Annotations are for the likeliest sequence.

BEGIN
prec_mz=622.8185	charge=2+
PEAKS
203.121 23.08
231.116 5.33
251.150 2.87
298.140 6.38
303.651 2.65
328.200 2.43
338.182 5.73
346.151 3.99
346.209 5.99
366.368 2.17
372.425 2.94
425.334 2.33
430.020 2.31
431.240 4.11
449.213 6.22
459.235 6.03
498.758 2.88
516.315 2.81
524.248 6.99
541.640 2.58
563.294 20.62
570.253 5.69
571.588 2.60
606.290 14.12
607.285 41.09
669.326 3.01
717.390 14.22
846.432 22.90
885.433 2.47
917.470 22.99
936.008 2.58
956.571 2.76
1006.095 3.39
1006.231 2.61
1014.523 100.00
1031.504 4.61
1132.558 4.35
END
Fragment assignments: {"346.209": "y3 +QAK", "516.315": "y5 +AV", "717.390": "y7 +SN", "846.432": "y8 +E", "917.470": "y9 +A", "459.235": "y9(2+)", "1014.523": "y10 +P", "231.116": "b2 +MV", "328.200": "y3-H2O", "498.758": "y10-H2O(2+)", "203.121": "a2", "298.140": "int PAE", "570.253": "int PAESNA"}
Match: MVPAESNAVQAK [confident]
Formula: C52H89N15O18S; Calculated monoisotopic mass: 1243.6231 Da; Backbone bonds with an ion: 6 of 11; Measured neutral mass: 1243.622 Da

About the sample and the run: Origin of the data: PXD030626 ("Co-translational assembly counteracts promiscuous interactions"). Sample organism: Saccharomyces cerevisiae. The sample: material: affinity pull-down eluate. Proteolysis was carried out with trypsin. Instrument for these spectra: Orbitrap Fusion Lumos. Where isotope peaks gave a fragment's charge, it was converted to its singly charged m/z.